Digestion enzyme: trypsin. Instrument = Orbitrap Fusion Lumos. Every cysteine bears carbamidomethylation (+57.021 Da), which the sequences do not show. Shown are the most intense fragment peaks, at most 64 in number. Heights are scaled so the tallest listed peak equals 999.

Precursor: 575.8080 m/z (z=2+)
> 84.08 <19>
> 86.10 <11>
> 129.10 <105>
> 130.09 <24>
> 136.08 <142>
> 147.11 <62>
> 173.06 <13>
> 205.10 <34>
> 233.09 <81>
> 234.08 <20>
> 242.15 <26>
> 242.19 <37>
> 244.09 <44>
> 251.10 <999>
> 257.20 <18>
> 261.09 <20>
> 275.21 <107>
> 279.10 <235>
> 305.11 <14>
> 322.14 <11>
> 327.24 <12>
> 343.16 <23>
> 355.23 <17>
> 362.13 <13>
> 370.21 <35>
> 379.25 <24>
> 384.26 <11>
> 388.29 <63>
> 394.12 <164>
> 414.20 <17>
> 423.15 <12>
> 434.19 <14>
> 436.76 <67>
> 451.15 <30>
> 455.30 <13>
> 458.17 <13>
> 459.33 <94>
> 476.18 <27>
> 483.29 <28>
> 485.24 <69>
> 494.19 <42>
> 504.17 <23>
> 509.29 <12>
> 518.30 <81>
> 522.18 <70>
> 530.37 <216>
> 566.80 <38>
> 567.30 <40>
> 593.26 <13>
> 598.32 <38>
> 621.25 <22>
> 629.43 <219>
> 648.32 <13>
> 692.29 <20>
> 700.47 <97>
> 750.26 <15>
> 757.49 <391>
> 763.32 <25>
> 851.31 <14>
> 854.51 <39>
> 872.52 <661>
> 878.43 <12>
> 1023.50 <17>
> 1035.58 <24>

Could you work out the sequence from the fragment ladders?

Taking the precursor at m/z 575.8080 with its charge of 2+, we get a neutral mass of 1149.601 Da.

We read the y series from the C-terminus, starting from water plus a proton (19.018):
y1 147.11: +128.09 = K
y2 275.21: +128.10 = K
y3 388.29: +113.08 = L/I
y4 459.33: +71.04 = A
y5 530.37: +71.04 = A
y6 629.43: +99.06 = V
y7 700.47: +71.04 = A
y8 757.49: +57.02 = G
y9 872.52: +115.03 = D
y10 1035.58: +163.06 = Y
Delta (MH+ - last y): 115.03 = a mass that would fit D

b series read N-terminus first; origin at a proton (1.007):
b2 279.10: +278.09 = a gap, perhaps D + Y, or F + M, or M + M(+15.99)
b3 394.12: +115.02 = D
b4 451.15: +57.03 = G
b5 522.18: +71.03 = A
b6 621.25: +99.07 = V
b7 692.29: +71.04 = A
b8 763.32: +71.03 = A
Gap between the last b ion and the whole peptide (MH+, less water): 369.28 = residues left unassigned

These steps get as far as (115.03 Da)YDGAVAALKK, leaving the gaps open. I and L are not distinguished.

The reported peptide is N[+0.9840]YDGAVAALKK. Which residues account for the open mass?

115.03 Da is N[+0.9840], whose residues add up to 115.027.
Its calculated mass is 1149.603 Da, and the precursor gives 1149.601.

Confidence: 0.99
Peak assignments: 84.08 = Imm-K-NH3; 86.10 = Imm-L/I; 129.10 = y1-H2O; 130.09 = y1-NH3; 136.08 = Imm-Y; 147.11 = y1; 173.06 = internal DG; 242.15 = internal AVA; 242.19 = internal LK; 244.09 = internal DGA; 251.10 = a2; 257.20 = y2-H2O; 261.09 = b2-H2O; 275.21 = y2; 279.10 = b2; 343.16 = internal DGAV; 355.23 = internal VAAL; 379.25 = y8++; 384.26 = internal AALK; 388.29 = y3; 394.12 = b3; 423.15 = a4; 436.76 = y9++; 451.15 = b4; 459.33 = y4; 494.19 = a5; 504.17 = b5-H2O; 509.29 = y10-H2O++; 518.30 = y10++; 522.18 = b5; 530.37 = y5; 566.80 = prec-H2O++; 567.30 = prec-NH3++; 593.26 = a6; 621.25 = b6; 629.43 = y6; 692.29 = b7; 700.47 = y7; 757.49 = y8; 763.32 = b8; 854.51 = y9-H2O; 872.52 = y9; 1035.58 = y10